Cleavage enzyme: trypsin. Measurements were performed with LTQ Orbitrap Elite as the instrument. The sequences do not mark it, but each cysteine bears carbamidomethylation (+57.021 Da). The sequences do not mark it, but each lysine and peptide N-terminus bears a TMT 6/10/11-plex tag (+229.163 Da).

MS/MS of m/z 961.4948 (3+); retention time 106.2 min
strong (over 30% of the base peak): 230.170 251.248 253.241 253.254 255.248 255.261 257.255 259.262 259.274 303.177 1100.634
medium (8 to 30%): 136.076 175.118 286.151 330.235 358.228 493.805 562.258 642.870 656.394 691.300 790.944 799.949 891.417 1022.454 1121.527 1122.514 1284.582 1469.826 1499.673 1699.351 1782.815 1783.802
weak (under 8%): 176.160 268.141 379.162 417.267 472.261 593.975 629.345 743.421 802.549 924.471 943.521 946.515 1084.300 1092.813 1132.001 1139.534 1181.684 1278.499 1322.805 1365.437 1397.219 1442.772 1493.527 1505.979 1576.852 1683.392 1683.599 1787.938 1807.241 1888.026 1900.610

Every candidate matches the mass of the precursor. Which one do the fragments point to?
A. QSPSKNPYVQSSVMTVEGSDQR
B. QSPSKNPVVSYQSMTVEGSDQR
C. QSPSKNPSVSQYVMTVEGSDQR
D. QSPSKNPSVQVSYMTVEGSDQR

C
Matched b and y ion counts: 12 for A, 11 for B, 15 for C and 13 for D.

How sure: very strong, 99%
What each peak is: 175.118: y1, 303.177: y2, 562.258: y5, 691.300: y6, 891.417: y8, 1022.454: y9, 1121.527: y10, 1284.582: y11, 1499.673: y13, 1782.815: y16, 358.228: b1, 629.345: b4, 493.805: b5^2, 642.870: b8^2, 799.949: b11^2, 286.151: y2-NH3, 790.944: b11-H2O^2, 330.235: a1, 417.267: a2, 379.162: SQY internal, 656.394: PSKN internal, 136.076: imm Y, 230.170: whole tag